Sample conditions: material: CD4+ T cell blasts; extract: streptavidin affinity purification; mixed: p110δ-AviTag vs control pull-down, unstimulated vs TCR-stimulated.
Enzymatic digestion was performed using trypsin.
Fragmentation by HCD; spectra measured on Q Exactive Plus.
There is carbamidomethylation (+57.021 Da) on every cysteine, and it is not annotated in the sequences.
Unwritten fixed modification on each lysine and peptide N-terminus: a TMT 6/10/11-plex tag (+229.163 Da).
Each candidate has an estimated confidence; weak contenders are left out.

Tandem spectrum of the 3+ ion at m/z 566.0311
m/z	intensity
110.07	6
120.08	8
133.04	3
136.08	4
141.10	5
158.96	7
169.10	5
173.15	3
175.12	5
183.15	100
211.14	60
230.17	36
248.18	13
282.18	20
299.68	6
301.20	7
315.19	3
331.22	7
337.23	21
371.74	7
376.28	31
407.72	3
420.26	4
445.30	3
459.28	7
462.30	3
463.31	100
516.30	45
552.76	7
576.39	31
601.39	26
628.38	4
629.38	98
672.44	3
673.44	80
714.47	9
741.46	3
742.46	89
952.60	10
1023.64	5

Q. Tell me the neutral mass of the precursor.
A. Result 1695.071 Da; calc: (m/z − 1.00728) × 3.

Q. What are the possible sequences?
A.
  TQGIIPLAPISK	near certain

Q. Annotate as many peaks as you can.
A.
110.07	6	n/a
120.08	8	n/a
133.04	3	n/a
136.08	4	n/a
141.10	5	AP-CO internal
158.96	7	n/a
169.10	5	AP internal
173.15	3	n/a
175.12	5	n/a
183.15	100	IP-CO internal
211.14	60	IP internal
230.17	36	tag ion
248.18	13	n/a
282.18	20	PLA internal
299.68	6	n/a
301.20	7	n/a
315.19	3	n/a
331.22	7	b1
337.23	21	y4^2+
371.74	7	n/a
376.28	31	y1
407.72	3	n/a
420.26	4	n/a
445.30	3	y2-H2O
459.28	7	b2
462.30	3	n/a
463.31	100	y2
516.30	45	b3
552.76	7	n/a
576.39	31	y3
601.39	26	a4
628.38	4	n/a
629.38	98	b4
672.44	3	n/a
673.44	80	y4
714.47	9	a5
741.46	3	n/a
742.46	89	b5
952.60	10	b7
1023.64	5	b8

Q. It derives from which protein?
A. Integrator complex subunit 13 (IntS13, Q8QZV7), residues 38 to 49.

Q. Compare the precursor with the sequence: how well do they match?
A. The calculated m/z is 566.0306, so the error is +0.8 ppm.